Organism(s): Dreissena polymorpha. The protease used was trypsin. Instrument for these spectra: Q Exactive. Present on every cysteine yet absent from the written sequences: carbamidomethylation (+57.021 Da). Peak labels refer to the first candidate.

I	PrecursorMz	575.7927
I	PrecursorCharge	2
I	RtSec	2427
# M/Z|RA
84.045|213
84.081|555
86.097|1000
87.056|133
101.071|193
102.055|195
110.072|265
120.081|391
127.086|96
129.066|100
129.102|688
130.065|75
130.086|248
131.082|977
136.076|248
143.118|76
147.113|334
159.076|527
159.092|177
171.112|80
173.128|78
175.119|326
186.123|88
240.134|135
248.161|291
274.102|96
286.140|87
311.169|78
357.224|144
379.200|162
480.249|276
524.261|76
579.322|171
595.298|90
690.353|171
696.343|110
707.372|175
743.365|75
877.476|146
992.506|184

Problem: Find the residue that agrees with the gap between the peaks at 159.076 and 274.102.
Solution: Here the gap is 115.026, a match for aspartate (D) with its residue mass of 115.027.

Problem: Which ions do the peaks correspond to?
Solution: 147.11 [y1 +K] | 248.16 [y2 +T] | 379.20 [y3 +M] | 480.25 [y4 +T] | 579.32 [y5 +V] | 707.37 [y6 +Q] | 877.48 [y8 +GL] | 992.51 [y9 +D] | 159.08 [b2 +SA] | 274.10 [b3 +D] | 129.10 [y1-H2O] | 130.09 [y1-NH3] | 690.35 [y6-NH3] | 131.08 [a2] | 143.12 [int(GL-CO)] | 171.11 [int(GL)] | 286.14 [int(DGL)] | 84.05 [imm. Q-NH3] | 84.08 [imm. K-NH3] | 86.10 [imm. L/I] | 101.07 [imm. Q]

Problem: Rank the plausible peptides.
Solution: SADGLQVTMTK
Estimated probability: 99%
Other possibilities: none found

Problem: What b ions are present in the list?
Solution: b2 and b3.

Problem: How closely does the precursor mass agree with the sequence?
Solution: The calculated m/z comes out at 575.7923, for an error of +0.8 ppm.